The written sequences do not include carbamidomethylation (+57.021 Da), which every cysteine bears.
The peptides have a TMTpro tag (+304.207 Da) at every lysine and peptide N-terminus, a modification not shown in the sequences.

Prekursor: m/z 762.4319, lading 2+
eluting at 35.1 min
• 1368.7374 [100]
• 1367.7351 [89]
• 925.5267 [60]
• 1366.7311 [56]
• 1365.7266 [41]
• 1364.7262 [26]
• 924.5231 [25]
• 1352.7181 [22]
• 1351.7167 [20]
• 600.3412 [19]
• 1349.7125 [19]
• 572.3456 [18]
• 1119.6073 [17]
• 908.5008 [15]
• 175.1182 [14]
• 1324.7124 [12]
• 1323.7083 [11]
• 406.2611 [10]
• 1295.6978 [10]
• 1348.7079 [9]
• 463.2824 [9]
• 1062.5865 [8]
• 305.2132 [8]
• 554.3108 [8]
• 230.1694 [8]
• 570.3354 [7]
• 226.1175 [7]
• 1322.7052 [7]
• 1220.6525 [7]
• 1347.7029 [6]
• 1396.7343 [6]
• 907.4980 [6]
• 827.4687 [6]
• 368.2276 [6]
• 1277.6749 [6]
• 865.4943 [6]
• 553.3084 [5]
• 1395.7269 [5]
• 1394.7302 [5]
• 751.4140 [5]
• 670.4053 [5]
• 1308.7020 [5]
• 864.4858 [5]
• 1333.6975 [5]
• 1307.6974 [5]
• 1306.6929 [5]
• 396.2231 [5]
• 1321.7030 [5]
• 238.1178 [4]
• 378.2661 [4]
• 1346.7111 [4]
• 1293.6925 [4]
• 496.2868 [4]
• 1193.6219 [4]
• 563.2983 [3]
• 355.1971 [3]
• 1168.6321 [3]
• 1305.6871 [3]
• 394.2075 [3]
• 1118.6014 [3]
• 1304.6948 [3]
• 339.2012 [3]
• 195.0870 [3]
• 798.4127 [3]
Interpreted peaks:
- 924.5231: y10
- 600.3412: b3
- 572.3456: a3
- 175.1182: y1
- 406.2611: b1
- 463.2824: b2
- 305.2132: whole tag
- 570.3354: y6
- 907.4980: y10-NH3
- 827.4687: y9
- 553.3084: y6-NH3
- 378.2661: a1
- 496.2868: y5-NH3
- 1118.6014: y12
Proposed peptide: TGHPGTVGPAGIR
Probability: 99%
Mods: only the fixed ones
Calculated monoisotopic mass: 1522.8541 Da
Error: -3.2 ppm
Explained intensity: 17%
Bonds covered: 6 of 12
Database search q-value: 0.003
Protein match: Collagen alpha-2(I) chain (COL1A2, P08123)
Position in protein: 1068-1080
Protein's organism: Homo sapiens

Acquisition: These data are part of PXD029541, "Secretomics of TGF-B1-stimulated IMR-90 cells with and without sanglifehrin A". Origin (species): Homo sapiens. Sample conditions: strain: IMR-90; material: lung fibroblast culture supernatant (secretome); method: TMT multiplexed, Orbitrap Fusion Lumos; extract: tryptic peptides. The proteins were cleaved with trypsin.